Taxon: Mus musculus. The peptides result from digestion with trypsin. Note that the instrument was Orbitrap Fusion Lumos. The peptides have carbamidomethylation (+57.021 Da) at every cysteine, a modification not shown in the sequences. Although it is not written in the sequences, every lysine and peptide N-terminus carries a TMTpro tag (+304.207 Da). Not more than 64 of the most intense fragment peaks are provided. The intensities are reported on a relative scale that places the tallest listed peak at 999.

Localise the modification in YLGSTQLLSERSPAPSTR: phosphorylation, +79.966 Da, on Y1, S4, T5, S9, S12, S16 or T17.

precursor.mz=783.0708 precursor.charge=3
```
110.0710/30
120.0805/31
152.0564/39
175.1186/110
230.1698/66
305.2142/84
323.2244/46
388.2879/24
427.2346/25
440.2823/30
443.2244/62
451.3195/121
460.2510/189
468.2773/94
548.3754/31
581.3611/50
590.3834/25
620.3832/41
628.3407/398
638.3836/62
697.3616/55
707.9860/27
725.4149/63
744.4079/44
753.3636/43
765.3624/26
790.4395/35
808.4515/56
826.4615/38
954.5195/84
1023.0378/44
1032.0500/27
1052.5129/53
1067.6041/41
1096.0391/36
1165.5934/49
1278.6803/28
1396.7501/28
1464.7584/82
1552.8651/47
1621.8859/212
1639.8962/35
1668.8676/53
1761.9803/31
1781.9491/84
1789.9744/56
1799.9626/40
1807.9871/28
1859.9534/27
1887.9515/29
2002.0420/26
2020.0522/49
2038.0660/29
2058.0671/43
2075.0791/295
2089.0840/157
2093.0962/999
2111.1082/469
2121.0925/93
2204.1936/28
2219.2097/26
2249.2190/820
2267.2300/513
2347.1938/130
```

With the modification on S12 there is a fit to b10 at 1396.7501 and b11 at 1552.8651; with it on S9 there is not. Ion evidence (y4 at 460.2510, y6 at 628.3407 and b14 at 1887.9515) fits S12, not S16. On the basis of y4 at 460.2510, y6 at 628.3407 and b14 at 1887.9515, the site that fits is S12, not T17. The modification sits at S12, so the peptide is YLGSTQLLSERS(ph)PAPSTR.

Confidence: firm, 99%
Annotated peaks:
  175.12 y1
  305.21 whole tag
  427.23 y8-98^2+
  440.28 a1
  443.22 y4-17
  460.25 y4
  468.28 b1
  581.36 b2
  628.34 y6
  638.38 b3
  697.36 y7-98
  725.41 b4
  808.45 b5-18
  826.46 b5
  954.52 b6
  1067.60 b7
  1396.75 b10
  1552.87 b11
  1621.89 b12-98
  1668.87 y16-98
  1781.95 y17-98
  1789.97 b14-98
  1859.95 a14
  1887.95 b14
  2347.19 precursor